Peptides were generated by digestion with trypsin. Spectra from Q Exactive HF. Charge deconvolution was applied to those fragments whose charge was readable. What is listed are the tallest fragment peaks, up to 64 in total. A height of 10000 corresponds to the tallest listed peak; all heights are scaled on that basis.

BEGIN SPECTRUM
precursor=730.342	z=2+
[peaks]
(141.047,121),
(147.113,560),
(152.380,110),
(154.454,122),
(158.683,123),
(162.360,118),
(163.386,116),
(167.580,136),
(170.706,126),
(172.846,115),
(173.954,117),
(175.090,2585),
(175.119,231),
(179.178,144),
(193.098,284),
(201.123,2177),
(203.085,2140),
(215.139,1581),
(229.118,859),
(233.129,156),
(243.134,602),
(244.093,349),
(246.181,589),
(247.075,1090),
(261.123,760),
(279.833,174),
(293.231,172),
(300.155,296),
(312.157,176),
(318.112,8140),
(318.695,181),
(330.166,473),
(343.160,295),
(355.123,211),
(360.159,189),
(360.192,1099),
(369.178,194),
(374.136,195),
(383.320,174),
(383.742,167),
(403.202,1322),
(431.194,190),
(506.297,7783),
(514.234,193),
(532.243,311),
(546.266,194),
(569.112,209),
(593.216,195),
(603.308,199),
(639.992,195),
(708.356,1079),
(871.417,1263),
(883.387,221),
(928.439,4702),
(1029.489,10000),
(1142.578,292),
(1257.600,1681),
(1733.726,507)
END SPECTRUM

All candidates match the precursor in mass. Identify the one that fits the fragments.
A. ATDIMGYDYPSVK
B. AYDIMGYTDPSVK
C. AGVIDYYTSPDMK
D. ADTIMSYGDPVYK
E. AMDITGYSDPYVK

It is E, AMDITGYSDPYVK.

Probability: 99%
Explained peaks: y1 147.113 | y2 246.181 | y4 506.297 | y6 708.356 | y7 871.417 | y8 928.439 | y9 1029.489 | y10 1142.578 | y11 1257.600 | b2 203.085 | b3 318.112 | b4 431.194 | b5 532.243 | y5-H2O 603.308 | b5-H2O 514.234 | a2 175.090 | a4 403.202 | int DI-CO 201.123 | int IT 215.139 | int DI 229.118 | int PY-CO 233.129 | int MD 247.075 | int PY 261.123 | int DIT-H2O 312.157 | int DIT 330.166 | int MDI 360.159 | int PYV 360.192